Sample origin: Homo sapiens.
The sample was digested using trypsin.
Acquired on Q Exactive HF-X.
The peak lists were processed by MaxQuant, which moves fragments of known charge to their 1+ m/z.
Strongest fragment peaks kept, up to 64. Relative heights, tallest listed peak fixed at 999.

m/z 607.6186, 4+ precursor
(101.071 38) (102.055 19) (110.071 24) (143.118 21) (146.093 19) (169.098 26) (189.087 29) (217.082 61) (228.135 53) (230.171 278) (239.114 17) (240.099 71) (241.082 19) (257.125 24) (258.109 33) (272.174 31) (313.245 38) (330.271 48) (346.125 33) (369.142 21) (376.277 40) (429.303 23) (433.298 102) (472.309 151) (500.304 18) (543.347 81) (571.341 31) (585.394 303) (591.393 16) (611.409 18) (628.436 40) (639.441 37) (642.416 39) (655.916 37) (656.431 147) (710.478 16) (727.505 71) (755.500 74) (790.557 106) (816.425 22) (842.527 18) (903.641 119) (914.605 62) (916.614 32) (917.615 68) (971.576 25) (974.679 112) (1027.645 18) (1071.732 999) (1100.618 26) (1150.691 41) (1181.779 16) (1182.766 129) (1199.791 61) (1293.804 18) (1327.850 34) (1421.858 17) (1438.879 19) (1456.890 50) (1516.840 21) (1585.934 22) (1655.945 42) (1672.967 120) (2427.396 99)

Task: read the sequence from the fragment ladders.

The precursor is at m/z 607.6186, its charge is 4+, and its neutral mass is 2426.445 Da.

Starting from water plus a proton (19.018), the y series reads from the C-terminus:
y1 376.277: +357.259 = K(+229.16)
y2 433.298: +57.021 = G
y3 790.557: +357.259 = K(+229.16)
y4 903.641: +113.084 = L/I
y5 974.679: +71.038 = A
y6 1071.732: +97.053 = P
y7 1199.791: +128.059 = Q
y8 1327.850: +128.059 = Q
y9 1456.890: +129.040 = E
y10 1585.934: +129.044 = E
y11 1672.967: +87.033 = S
What is left from the last y ion to MH+: 754.49 = a gap, left open

b series from the N-terminal end, starting value H+ (1.007):
b2 228.135: +227.128 = possibly A + R, or L/I + N, or Q + V (order not shown)
b3 585.394: +357.259 = K(+229.16)
b4 656.431: +71.037 = A
b5 755.500: +99.069 = V
b6 842.527: +87.027 = S
b7 971.576: +129.049 = E
b8 1100.618: +129.042 = E

Together the steps give (227.128 Da)K[+229.1629]AVSEEQQPALK[+229.1629]GK[+229.1629], with each open stretch written as its mass. Any L could be I.

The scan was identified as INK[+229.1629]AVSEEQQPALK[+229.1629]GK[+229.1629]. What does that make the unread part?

227.128 Da is IN, whose residues add up to 227.127.
Calculated mass 2426.447 Da; observed 2426.445 Da.

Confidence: 99%
Peaks accounted for: y6 = 1071.732; b3 = 585.394; tag ion = 230.171; int NK[+229.1629] = 472.309; b4 = 656.431; y7-NH3 = 1182.766; y11 = 1672.967; y4 = 903.641; y5 = 974.679; y3 = 790.557; y2 = 433.298; int NK[+229.1629]A = 543.347; b5 = 755.500; a5 = 727.505; int EQ-H2O = 240.099; int SE = 217.082; y7 = 1199.791; b2 = 228.135; y9 = 1456.890; y11-NH3 = 1655.945; a4 = 628.436; y1 = 376.277; int NK[+229.1629]AV = 642.416; Imm-Q = 101.071; y8-NH3++ = 655.916; int PALK[+229.1629] = 639.441; y8 = 1327.850; int SEE = 346.125; int EQ = 258.109; int SE-CO = 189.087; b8 = 1100.618; int PA = 169.098; b7 = 971.576; int QQ = 257.125; int K[+229.1629]A = 429.303; y10 = 1585.934; y9-H2O = 1438.879; Imm-E = 102.055; b6 = 842.527